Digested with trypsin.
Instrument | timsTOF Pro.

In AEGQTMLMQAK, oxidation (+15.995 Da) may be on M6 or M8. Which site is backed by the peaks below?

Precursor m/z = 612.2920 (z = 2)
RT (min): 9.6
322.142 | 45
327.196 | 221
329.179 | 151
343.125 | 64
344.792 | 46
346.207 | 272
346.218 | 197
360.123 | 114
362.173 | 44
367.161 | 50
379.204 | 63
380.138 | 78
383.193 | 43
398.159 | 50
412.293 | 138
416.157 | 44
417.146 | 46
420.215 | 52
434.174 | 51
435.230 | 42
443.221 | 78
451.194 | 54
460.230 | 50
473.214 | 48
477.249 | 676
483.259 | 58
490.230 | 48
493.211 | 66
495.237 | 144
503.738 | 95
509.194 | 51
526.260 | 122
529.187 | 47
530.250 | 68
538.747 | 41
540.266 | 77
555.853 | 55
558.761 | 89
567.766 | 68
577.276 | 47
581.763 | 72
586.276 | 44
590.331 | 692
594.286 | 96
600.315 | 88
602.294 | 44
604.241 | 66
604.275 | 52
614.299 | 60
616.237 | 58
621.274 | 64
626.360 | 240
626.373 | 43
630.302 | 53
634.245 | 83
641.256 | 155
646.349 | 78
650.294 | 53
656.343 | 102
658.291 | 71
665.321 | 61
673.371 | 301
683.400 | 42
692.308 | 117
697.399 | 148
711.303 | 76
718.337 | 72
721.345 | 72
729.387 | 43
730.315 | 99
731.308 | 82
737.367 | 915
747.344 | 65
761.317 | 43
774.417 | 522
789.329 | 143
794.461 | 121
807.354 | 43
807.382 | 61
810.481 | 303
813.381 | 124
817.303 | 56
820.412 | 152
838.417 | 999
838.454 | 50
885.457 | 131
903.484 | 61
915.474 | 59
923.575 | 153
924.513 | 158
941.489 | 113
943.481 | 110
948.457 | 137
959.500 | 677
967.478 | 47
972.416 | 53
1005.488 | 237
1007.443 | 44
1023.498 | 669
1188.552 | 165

The modification is assigned to M6: AEGQTM[Oxidation]LMQAK. There is a fit between y4 at 477.249, y5 at 590.331 and b6 at 634.245 and M6, and none between y4 at 477.249, y5 at 590.331 and b6 at 634.245 and M8.

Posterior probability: 99%
Fragment ions: [(329.179, "y3-17"), (346.207, "y3"), (362.173, "internal TM[Oxidation]L"), (434.174, "internal GQTM[Oxidation]"), (460.230, "y4-17"), (477.249, "y4"), (490.230, "internal QTM[Oxidation]L"), (503.738, "y9-17^2+"), (567.766, "y10-18^2+"), (590.331, "y5"), (616.237, "b6-18"), (634.245, "b6"), (673.371, "y6-64"), (730.315, "b7-17"), (737.367, "y6"), (747.344, "b7"), (774.417, "y7-64"), (820.412, "y7-18"), (838.417, "y7"), (948.457, "y8-18"), (959.500, "y9-64"), (1005.488, "y9-18"), (1023.498, "y9")]